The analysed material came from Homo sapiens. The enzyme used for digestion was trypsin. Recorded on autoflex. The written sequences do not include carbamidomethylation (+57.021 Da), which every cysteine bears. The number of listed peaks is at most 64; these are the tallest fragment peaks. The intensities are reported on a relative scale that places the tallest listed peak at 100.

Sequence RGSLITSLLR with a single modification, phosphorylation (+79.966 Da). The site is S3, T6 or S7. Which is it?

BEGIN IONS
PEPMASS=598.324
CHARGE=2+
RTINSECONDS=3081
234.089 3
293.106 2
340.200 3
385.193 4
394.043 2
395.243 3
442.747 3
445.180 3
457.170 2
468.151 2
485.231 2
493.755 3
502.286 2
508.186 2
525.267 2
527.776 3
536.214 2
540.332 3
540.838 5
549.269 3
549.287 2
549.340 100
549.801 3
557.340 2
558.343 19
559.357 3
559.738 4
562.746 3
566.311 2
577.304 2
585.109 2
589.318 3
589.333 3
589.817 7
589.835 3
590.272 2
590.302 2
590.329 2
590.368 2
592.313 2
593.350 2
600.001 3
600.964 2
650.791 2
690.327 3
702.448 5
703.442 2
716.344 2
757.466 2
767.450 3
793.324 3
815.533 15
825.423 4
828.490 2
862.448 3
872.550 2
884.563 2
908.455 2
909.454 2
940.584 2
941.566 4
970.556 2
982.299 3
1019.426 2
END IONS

Ion(s) y6 at 702.448 and y7 at 815.533: match for S3, no match for T6. Checked against y6 at 702.448 and y7 at 815.533: S3 fits, no fit for S7. The modified residue is S3: RGS[Phospho]LITSLLR.

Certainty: 0.99
Fragment assignments: 702.448 = y6, 815.533 = y7, 908.455 = b8, 884.563 = y8-H3PO4, 941.566 = y9-H3PO4, 590.272 = b5-NH3, 690.327 = b6-H2O, 549.340 = prec-H3PO4 2+, 589.333 = prec-H2O 2+, 589.817 = prec-NH3 2+, 589.835 = prec-H2O 2+ iso1